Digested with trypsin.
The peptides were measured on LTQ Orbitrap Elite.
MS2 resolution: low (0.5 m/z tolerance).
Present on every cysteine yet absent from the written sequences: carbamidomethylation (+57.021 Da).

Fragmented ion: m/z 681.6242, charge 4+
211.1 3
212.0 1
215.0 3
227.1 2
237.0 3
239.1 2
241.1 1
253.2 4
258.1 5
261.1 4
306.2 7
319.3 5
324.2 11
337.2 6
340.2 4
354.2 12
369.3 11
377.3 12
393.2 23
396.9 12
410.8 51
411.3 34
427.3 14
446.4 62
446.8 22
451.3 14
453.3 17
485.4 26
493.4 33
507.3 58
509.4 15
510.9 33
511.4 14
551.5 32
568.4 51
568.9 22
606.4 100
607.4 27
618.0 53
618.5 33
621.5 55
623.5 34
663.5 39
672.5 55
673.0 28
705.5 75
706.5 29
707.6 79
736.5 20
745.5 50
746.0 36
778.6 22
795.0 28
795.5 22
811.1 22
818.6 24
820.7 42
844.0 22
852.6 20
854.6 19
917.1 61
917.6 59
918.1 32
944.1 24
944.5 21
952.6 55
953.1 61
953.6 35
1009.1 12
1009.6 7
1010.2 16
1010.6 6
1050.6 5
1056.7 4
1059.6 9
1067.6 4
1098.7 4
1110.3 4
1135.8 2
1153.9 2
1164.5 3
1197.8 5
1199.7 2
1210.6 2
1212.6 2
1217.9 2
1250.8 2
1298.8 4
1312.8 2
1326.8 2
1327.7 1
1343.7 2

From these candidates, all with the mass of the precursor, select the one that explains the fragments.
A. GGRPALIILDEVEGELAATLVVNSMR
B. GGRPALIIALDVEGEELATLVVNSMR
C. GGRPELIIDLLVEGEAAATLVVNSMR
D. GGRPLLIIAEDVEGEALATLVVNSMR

D (GGRPLLIIAEDVEGEALATLVVNSMR). Matched b and y ions stand at 17 for A, 12 for B, 10 for C and 26 for D.

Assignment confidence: 99%
Labelled peaks: 253.2 b(3)-H2O, 306.2 y(2), 354.2 b(7)^2, 393.2 y(3), 410.8 b(8)^2, 446.4 b(9)^2, 507.3 y(4), 510.9 b(10)^2, 568.4 b(11)^2, 606.4 y(5), 607.4 y(5) isotope, 618.0 b(12)^2, 705.5 y(6), 706.5 y(6) isotope, 707.6 b(7), 736.5 y(14)-H2O^2, 745.5 y(14)^2, 795.0 y(15)^2, 811.1 b(16)^2, 818.6 y(7), 820.7 b(8), 852.6 y(16)^2, 917.1 y(17)^2, 952.6 y(18)^2, 1009.1 y(19)^2, 1010.2 b(20)^2, 1050.6 b(21)-H2O^2, 1056.7 y(20)-H2O^2, 1059.6 b(21)^2, 1135.8 b(11)